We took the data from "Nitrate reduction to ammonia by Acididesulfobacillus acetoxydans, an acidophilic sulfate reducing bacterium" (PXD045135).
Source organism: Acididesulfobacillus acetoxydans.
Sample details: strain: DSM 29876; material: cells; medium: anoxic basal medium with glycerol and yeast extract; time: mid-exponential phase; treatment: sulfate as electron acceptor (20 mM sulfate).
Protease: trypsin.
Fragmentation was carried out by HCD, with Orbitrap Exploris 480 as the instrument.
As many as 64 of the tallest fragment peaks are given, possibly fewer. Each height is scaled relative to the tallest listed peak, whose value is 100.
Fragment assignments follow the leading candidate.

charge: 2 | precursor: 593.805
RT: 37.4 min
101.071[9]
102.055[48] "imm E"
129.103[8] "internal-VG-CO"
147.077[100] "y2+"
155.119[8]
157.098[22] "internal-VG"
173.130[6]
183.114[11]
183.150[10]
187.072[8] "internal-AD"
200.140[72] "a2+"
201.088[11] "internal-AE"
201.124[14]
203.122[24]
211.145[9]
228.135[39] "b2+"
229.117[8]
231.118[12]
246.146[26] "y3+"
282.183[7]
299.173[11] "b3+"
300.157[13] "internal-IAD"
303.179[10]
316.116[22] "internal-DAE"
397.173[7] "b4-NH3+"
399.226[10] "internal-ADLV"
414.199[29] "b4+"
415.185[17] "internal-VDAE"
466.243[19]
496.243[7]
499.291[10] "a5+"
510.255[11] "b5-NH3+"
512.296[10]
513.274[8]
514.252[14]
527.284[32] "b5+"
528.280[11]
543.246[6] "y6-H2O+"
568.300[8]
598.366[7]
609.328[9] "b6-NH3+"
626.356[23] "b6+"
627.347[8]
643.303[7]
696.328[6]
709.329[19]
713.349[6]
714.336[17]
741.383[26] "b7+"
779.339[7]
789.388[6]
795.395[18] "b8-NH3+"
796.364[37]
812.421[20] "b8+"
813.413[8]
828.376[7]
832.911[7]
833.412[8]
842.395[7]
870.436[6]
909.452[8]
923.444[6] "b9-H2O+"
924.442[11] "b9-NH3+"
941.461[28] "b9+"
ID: NIADLVDAEVGA
Chance of being right: 0.99
Modified residues: none; Monoisotopic mass: 1185.5877 Da; Bonds covered: 9 of 11; Stretches of unproven order: N1-I2, G11-A12
Looks chimeric with: MVAPIVEELSNEYAGR/3 at m/z 593.30, with b2+ (231.12); y3+ (303.18); y4+ (466.24); b5+ (512.30); y6+ (709.33); y7+ (796.36); y8+ (909.45)